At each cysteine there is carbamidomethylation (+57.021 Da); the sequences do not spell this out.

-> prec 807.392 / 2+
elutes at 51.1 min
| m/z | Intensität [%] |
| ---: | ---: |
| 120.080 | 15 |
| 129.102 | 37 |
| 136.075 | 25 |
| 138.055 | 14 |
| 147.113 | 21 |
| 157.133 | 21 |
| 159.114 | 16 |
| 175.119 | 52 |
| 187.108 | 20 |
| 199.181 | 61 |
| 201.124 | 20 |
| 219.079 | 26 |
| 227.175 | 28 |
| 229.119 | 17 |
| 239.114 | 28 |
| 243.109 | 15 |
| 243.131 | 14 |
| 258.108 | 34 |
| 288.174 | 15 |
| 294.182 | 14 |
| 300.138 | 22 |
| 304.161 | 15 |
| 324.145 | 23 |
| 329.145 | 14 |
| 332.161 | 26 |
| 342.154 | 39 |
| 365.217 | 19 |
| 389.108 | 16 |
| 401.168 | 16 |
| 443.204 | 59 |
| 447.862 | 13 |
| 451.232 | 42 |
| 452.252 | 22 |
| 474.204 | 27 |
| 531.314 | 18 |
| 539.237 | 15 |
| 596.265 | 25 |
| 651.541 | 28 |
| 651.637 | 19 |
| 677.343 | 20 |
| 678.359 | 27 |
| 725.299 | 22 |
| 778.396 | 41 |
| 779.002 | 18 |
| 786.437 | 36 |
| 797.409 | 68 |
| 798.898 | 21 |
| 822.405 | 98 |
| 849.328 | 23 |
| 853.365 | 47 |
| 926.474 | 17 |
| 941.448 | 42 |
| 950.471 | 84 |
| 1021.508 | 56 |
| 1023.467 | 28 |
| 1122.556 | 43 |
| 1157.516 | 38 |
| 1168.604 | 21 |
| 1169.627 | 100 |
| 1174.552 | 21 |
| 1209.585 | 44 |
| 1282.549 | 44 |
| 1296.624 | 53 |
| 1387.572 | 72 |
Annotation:
175.12  y1 +R
304.16  y2 +E
451.23  y3 +F
678.36  y5 +NI
822.41  y7 +GS
950.47  y8 +Q
1021.51  y9 +A
1122.56  y10 +T
1209.59  y11 +S
1296.62  y12 +S
187.11  b2 +VS
300.14  b3-H2O
474.20  b5-H2O
159.11  a2
120.08  Imm-F
Interpretation: VSMSSTAQGSNIFER
Probability: 0.99
Mods: none; Elemental formula: C66H108N20O25S; Share of listed intensity explained: 30%; Bond coverage: 11 of 14; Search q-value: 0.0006; Protein match: Syndecan-4 (Sdc4, O35988); Residues: 129-143; Neutral mass: 1612.769 Da

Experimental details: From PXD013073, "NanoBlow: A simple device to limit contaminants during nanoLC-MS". The origin of the sample is Mus musculus. Recorded for this sample: material: brain tryptic digest; dose: 100 ng peptide injected. Proteins were cut into peptides with trypsin. Spectra were acquired by HCD fragmentation; the instrument was Q Exactive.